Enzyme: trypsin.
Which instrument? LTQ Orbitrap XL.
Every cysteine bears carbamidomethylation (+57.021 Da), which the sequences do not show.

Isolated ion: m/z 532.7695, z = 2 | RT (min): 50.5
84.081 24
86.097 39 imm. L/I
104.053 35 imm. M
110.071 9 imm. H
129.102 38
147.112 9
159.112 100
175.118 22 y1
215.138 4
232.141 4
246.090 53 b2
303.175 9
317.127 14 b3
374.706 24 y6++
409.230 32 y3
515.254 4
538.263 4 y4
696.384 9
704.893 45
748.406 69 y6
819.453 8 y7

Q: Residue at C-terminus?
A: Residue: arginine (R).

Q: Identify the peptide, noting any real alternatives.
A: MNAPIEPHR
Reliability: 0.99
Not ruled out: none found

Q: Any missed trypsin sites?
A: None.

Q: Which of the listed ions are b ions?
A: b2 and b3.

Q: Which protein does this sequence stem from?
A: PhoH-like protein (ybeZ, Q88DN7), residues 1 to 9.